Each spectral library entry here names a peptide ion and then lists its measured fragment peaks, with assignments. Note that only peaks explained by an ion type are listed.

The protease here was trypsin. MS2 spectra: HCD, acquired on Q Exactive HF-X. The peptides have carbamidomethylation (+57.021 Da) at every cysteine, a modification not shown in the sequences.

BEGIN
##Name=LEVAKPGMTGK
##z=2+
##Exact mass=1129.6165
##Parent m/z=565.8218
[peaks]
• peak 102.057 / 315 imm. E
• peak 129.104 / 569 y(1)-H2O
• peak 130.088 / 141 y(1)-NH3
• peak 147.115 / 265 y(1)
• peak 204.137 / 121 y(2)
• peak 215.142 / 658 a(2)
• peak 243.138 / 999 b(2)
• peak 305.188 / 495 y(3)
• peak 342.207 / 197 b(3)
• peak 444.759 / 311 y(9)++
• peak 476.225 / 114 y(5)-NH3
• peak 500.279 / 116 y(10)-H2O++
• peak 509.281 / 166 y(10)++
• peak 572.295 / 98 y(6)-H2O
• peak 590.305 / 929 y(6)
• peak 718.402 / 227 y(7)
• peak 789.440 / 418 y(8)
• peak 888.509 / 442 y(9)
END
Estimated probability: 0.99

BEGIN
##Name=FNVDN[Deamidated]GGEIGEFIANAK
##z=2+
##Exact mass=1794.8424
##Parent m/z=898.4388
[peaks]
• peak 120.083 / 659 imm. F
• peak 129.104 / 226 y(1)-H2O
• peak 130.088 / 172 y(1)-NH3
• peak 147.115 / 453 y(1)
• peak 218.153 / 108 y(2)
• peak 245.097 / 101 b(2)-NH3
• peak 262.122 / 999 b(2)
• peak 332.198 / 111 y(3)
• peak 361.192 / 123 b(3)
• peak 403.234 / 230 y(4)
• peak 476.220 / 239 b(4)
• peak 516.322 / 103 y(5)
• peak 718.349 / 116 y(14)++
• peak 849.460 / 321 y(8)
• peak 962.540 / 173 y(9)
• peak 1148.607 / 137 y(11)
• peak 1205.628 / 117 y(12)
• peak 1320.658 / 217 y(13)
• peak 1435.688 / 249 y(14)
END
Estimated probability: 0.99